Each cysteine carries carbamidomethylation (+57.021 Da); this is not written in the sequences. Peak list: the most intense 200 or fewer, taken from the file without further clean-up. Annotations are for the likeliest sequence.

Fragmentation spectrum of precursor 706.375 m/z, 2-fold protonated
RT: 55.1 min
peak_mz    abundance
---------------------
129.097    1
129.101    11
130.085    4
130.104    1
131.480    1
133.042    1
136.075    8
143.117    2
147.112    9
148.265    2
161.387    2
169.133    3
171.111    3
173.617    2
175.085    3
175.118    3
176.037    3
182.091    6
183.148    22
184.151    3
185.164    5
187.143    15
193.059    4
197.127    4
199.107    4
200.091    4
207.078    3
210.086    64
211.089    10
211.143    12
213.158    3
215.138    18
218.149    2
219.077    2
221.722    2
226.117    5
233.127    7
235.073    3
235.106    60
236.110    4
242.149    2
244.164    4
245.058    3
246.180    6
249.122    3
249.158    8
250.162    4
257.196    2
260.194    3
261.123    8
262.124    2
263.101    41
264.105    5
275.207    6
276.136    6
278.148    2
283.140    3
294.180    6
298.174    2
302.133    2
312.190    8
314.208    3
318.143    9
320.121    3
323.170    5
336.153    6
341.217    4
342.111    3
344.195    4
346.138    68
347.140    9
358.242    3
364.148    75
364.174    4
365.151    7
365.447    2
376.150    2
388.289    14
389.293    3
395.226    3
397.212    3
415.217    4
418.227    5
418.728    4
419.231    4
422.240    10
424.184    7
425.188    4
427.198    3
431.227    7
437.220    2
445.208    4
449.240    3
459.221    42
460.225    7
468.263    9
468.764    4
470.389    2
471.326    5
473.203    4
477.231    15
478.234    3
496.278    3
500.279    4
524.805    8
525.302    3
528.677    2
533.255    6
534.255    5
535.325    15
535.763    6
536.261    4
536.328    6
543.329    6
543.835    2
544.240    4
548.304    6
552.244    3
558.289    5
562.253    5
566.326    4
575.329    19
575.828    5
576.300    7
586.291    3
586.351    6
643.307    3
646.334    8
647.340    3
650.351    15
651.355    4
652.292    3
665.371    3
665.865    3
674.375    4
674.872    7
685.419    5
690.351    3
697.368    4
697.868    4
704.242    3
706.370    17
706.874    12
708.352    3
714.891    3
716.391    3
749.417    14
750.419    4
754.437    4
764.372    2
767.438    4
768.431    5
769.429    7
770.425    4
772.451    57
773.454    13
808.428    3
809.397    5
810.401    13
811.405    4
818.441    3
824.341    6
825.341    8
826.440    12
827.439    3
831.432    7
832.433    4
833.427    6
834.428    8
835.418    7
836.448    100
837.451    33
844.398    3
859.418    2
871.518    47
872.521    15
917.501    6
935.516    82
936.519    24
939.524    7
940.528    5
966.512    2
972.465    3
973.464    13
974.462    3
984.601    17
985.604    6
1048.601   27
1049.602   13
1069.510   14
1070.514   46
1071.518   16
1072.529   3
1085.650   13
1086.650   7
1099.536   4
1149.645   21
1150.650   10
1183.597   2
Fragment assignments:
y1 +K 147.112
y2 +K 275.207
y3 +M[Oxidation] 422.240
y4 +L 535.325
y5 +D 650.351
y6 +V 749.417
y7 +S 836.448
y8 +V 935.516
y8^2 468.263
y9 +L 1048.601
y9^2 524.805
y10 +T 1149.645
y10^2 575.329
b2 +DF 263.101
b3 +T 364.148
b4 +L 477.231
b5 +V 576.300
y1-H2O 129.101
y1-NH3 130.085
y2-H2O 257.196
y3-CH4SO 358.242
y4-CH4SO 471.326
y5-CH4SO 586.351
y6-CH4SO 685.419
y7-CH4SO 772.451
y7-H2O 818.441
y8-CH4SO 871.518
y8-H2O 917.501
y9-CH4SO 984.601
y10-CH4SO 1085.650
y10-CH4SO^2 543.329
y10-H2O^2 566.326
b3-H2O 346.138
b4-H2O 459.221
b5-H2O 558.289
b8-H2O 859.418
a2 235.106
a3 336.153
a4 449.240
a5 548.304
precursor-CH4SO^2 674.375
precursor-H2O^2 697.368
precursor-NH3^2 697.868
precursor^2 706.370
internal LV-CO 185.164
internal TL-CO 187.143
internal TL-H2O 197.127
internal LV 213.158
internal TL 215.138
internal FT 249.122
internal LM[Oxidation] 261.123
internal M[Oxidation]K 276.136
internal SVD 302.133
internal TLV 314.208
internal DLM[Oxidation] 376.150
internal SVDL 415.217
y1-H2O M+1 130.104
a2 M+1 236.110
internal LM[Oxidation] M+1 262.124
b2 M+1 264.105
b3-H2O M+1 347.140
b3 M+1 365.151
b4-H2O M+1 460.225
y8^2 M+1 468.764
b4 M+1 478.234
y4 M+1 536.328
y10-CH4SO^2 M+1 543.835
y10^2 M+1 575.828
y5 M+1 651.355
precursor^2 M+1 706.874
y6 M+1 750.419
y7-CH4SO M+1 773.454
y7 M+1 837.451
y8-CH4SO M+1 872.521
y8 M+1 936.519
y9-CH4SO M+1 985.604
y9 M+1 1049.602
y10-CH4SO M+1 1086.650
y10 M+1 1150.650
Possible peptides:
  DFTLVSVDLM[Oxidation]KK (confidence 99%)
Chemical formula: C63H106N14O20S; Measured neutral mass: 1410.735 Da

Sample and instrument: Protein cleavage by trypsin. Tandem mass spectra were obtained on Orbitrap Fusion Lumos by means of HCD fragmentation.